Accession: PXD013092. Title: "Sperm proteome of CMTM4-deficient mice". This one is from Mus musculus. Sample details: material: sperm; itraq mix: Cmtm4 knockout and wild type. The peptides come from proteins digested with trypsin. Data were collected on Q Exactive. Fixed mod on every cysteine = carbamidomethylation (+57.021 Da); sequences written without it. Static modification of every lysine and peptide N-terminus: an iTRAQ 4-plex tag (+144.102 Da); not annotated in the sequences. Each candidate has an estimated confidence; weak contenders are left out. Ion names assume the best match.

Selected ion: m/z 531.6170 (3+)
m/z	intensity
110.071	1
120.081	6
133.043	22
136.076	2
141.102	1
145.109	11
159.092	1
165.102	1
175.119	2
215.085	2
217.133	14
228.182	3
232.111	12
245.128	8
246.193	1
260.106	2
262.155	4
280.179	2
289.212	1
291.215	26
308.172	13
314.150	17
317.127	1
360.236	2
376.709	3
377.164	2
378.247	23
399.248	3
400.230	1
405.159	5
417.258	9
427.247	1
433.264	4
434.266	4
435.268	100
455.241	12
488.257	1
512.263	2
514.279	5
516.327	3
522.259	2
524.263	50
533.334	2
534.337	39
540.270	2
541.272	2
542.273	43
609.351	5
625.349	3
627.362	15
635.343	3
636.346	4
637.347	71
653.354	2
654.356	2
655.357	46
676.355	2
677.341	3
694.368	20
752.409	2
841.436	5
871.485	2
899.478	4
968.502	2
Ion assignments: y1 +K (291.215); y2 +S (378.247); y3 +G (435.268); y4 +V (534.337); y5 +C (694.368); y6 +F (841.436); b1 +Y (308.172); b2 +F (455.241); b3 +S (542.273); b4 +L (655.357); b5 +P (752.409); b6 +F (899.478); y2-H2O (360.236); y3-H2O (417.258); y4-H2O (516.327); y5-H2O (676.355); y5-NH3 (677.341); b3-H2O (524.263); b4-H2O (637.347); a1 (280.179); a2 (427.247); a3 (514.279); a4 (627.362); a6 (871.485); internal-PF-CO (217.133); internal-CV-CO (232.111); internal-PF (245.128); internal-CV (260.106); internal-CVG (317.127); internal-PFC (405.159); imm(F) (120.081); imm(C(cam)) (133.043); imm(Y) (136.076); tag ion (145.109)
Sequence: YFSLPFCVGSK (0.99)
Chemical formula: C70[13C]6H113N15[15N]2O18S; Precursor mass error: -1.3 ppm; Share of listed intensity explained: 87%; Cleavages seen: 10 of 10; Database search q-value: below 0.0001; Protein match: Transmembrane 9 superfamily member 3 (Tm9sf3, Q9ET30); Protein's organism: Mus musculus; Neutral mass: 1591.829 Da